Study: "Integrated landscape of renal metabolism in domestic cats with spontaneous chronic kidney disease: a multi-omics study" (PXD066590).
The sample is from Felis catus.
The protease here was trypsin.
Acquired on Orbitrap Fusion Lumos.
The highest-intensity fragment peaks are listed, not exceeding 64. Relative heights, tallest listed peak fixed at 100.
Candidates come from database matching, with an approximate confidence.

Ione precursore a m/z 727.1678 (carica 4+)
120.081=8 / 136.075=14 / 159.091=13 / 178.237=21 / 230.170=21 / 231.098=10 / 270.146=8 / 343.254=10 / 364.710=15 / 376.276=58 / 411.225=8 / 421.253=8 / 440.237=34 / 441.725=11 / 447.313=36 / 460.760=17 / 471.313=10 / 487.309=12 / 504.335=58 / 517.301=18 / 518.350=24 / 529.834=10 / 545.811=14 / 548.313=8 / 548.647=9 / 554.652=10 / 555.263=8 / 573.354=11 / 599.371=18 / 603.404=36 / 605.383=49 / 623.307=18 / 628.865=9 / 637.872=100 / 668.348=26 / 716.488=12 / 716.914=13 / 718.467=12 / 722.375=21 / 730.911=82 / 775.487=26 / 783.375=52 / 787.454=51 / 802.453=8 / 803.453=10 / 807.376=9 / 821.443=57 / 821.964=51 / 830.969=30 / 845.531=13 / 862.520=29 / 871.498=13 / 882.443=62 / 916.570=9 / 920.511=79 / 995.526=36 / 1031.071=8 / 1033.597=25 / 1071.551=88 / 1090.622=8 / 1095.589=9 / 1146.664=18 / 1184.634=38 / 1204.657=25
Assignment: (tmt)-K(tmt)EAASLSEWLSVTEAELVQK(tmt)
Confidence in the match: 99%
Backbone bonds with an ion: 13 of 19 | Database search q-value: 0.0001 | Organism: Felis catus | Order not shown by the fragments: K1-L6, T13-E14
Identified fragments:
- y1, 376.276
- y2, 504.335
- y3, 603.404
- y4, 716.488
- y5, 845.531
- y6, 916.570
- y8, 1146.664
- b6^2+, 529.834
- b7^2+, 573.354
- b8^2+, 637.872
- b9^2+, 730.911
- b10^2+, 787.454
- b11^2+, 830.969
- b15^2+, 1031.071
- b16^2+, 1095.589
- y2-NH3, 487.309
- b8-H2O^2+, 628.865
- b11-H2O^2+, 821.964
- b12-H2O^2+, 871.498
- immonium W, 159.091
- whole tag, 230.170
Apparently also in the isolation window: (tmt)-LQQELDDLLVDLDHQR (3+), giving y3 440.237, b2 471.313, y4 555.263, b3 599.371, y5 668.348, y6 783.375, y7 882.443, y8 995.526, b7 1071.551, b8 1184.634